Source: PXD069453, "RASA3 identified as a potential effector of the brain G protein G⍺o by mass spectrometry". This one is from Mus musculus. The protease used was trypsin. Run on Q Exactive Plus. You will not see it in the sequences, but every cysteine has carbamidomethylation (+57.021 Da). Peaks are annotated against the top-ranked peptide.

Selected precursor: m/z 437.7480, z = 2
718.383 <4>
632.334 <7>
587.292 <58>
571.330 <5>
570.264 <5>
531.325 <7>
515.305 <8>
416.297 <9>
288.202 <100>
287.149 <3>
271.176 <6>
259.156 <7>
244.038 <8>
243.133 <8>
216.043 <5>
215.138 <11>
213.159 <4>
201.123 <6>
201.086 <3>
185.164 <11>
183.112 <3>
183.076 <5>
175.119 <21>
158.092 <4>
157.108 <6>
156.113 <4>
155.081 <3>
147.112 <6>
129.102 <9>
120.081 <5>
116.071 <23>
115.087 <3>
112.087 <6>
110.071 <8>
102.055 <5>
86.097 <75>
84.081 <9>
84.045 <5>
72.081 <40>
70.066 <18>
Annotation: y1 (175.12), y2 (288.20), y6 (718.38), b5 (587.29), y1-H2O (157.11), y1-NH3 (158.09), y2-NH3 (271.18), b2-NH3 (287.15), b5-NH3 (570.26), imm(P) (70.07), imm(L/I) (86.10), imm(R-NH3) (112.09), imm(F) (120.08)
Candidate: RFPADLR
How sure: 99%
Modified residues: none
Formula: C39H63N13O10
Calculated monoisotopic mass: 873.4821 Da
Precursor mass error: -0.7 ppm
Share of listed intensity explained: 58%
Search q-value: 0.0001
From protein: Unconventional myosin-XVIIIa (Myo18a, Q9JMH9)
Species: Mus musculus
Observed mass: 873.481 Da